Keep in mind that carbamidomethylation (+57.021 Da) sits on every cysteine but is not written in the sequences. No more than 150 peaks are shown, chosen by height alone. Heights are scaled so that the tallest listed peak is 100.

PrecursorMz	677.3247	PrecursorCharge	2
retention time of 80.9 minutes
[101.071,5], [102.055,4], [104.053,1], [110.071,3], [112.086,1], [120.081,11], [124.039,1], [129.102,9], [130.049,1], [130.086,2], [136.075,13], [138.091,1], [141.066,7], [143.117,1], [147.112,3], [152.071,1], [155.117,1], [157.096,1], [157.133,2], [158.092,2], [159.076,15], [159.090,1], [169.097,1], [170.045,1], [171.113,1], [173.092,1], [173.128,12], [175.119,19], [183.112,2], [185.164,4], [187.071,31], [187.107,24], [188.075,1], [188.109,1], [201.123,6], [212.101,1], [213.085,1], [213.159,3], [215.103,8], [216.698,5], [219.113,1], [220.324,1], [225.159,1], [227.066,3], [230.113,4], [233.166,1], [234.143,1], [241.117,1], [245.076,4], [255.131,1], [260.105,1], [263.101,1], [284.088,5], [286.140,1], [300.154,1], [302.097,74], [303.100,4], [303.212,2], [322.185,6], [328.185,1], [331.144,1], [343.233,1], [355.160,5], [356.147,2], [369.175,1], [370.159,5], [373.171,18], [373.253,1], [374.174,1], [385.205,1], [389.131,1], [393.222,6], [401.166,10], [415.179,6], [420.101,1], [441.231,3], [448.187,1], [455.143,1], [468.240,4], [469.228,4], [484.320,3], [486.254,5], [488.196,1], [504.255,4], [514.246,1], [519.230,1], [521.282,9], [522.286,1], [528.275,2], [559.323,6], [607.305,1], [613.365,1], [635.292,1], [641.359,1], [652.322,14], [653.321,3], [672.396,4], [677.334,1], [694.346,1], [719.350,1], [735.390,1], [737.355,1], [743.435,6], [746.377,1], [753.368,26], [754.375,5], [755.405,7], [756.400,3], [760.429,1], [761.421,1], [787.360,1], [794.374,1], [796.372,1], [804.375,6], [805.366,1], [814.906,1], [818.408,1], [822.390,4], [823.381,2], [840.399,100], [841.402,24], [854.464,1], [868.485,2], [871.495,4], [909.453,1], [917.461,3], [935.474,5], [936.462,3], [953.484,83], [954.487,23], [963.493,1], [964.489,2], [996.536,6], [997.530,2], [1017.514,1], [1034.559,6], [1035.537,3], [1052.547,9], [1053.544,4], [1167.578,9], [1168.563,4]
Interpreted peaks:
| m/z | ion |
|---|---|
| 101.07 | immonium Q |
| 102.06 | immonium E |
| 104.05 | immonium M |
| 112.09 | immonium R-NH3 |
| 120.08 | immonium F |
| 158.09 | y1-NH3 |
| 159.08 | a2 |
| 173.13 | LS-CO internal |
| 175.12 | y1 |
| 183.11 | LS-H2O internal |
| 185.16 | VL-CO internal |
| 187.07 | b2 |
| 187.11 | DV-CO internal |
| 188.08 | b2 isotope |
| 188.11 | DV-CO internal isotope |
| 201.12 | LS internal |
| 213.16 | VL internal |
| 215.10 | DV internal |
| 219.11 | AF internal |
| 227.07 | ED-H2O internal |
| 245.08 | ED internal |
| 260.11 | MQ internal |
| 284.09 | b3-H2O |
| 302.10 | b3 |
| 303.10 | b3 isotope |
| 322.19 | y2 |
| 328.19 | DVL internal |
| 331.14 | MQA internal |
| 373.17 | a4 |
| 374.17 | a4 isotope |
| 393.22 | y3 |
| 401.17 | b4 |
| 448.19 | STMQ internal |
| 468.24 | y8-H2O²⁺ |
| 486.25 | a5 |
| 504.26 | y4-NH3 |
| 514.25 | b5 |
| 521.28 | y4 |
| 522.29 | y4 isotope |
| 635.29 | y5-NH3 |
| 652.32 | y5 |
| 653.32 | y5 isotope |
| 753.37 | y6 |
| 754.38 | y6 isotope |
| 822.39 | y7-H2O |
| 823.38 | y7-NH3 |
| 840.40 | y7 |
| 841.40 | y7 isotope |
| 935.47 | y8-H2O |
| 936.46 | y8-NH3 |
| 953.48 | y8 |
| 954.49 | y8 isotope |
| 1035.54 | y9-NH3 |
| 1052.55 | y9 |
| 1053.54 | y9 isotope |
| 1167.58 | y10 |
Putative IDs:
- GEDVLSTMQAFR, secure
PTMs: none; Precursor mass error: -3.4 ppm; Share of listed intensity explained: 76%; Species: Streptococcus mutans; Precursor neutral mass: 1352.635 Da

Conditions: Derived from Streptococcus mutans serotype C. Sample details: material: cytoplasmic membrane; medium: Terleckyj defined medium; genotype: srtA deletion. Proteolysis: trypsin. The data come from Q Exactive HF.